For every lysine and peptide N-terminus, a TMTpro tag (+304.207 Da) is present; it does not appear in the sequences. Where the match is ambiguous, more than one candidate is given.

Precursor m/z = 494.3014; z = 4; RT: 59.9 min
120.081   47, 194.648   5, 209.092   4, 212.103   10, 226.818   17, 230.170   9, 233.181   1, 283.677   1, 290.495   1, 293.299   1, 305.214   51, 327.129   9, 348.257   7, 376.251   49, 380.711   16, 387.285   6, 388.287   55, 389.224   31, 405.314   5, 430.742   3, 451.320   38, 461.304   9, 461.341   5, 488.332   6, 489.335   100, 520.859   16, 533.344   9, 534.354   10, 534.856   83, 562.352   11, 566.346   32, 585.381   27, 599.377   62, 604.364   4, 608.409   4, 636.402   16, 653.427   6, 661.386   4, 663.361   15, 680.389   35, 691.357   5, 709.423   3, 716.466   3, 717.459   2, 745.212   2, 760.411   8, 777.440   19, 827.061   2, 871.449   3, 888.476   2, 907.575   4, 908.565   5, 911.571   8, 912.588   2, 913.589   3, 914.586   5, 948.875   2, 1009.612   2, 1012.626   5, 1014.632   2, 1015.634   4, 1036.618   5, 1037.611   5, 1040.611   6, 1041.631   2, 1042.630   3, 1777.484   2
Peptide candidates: {"ALFKEPNDK": "confident, 99%"}
Molecular formula: C72[13C]21H151N15[15N]6O24
Calculated mass: 1973.1767 Da
Intensity explained: 72%
Cleavages seen: 8 of 8
Residues the ladder does not order: none
Peak assignments: 120.08 F immonium, 212.10 int(PN), 283.68 y2++, 305.21 intact tag, 327.13 int(PND), 348.26 a1, 376.25 b1, 380.71 y4-NH3++, 389.22 y4++, 451.32 y1, 461.34 a2, 489.34 b2, 534.35 int(KE-CO), 534.86 b4++, 562.35 int(KE), 566.35 y2, 599.38 b5++, 608.41 a3, 636.40 b3, 661.39 y6-NH3++, 663.36 y3-NH3, 680.39 y3, 709.42 int(FKE), 760.41 y4-NH3, 777.44 y4, 888.48 y5-H2O

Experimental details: The enzyme used for digestion was trypsin. Acquisition was done on Orbitrap Fusion Lumos.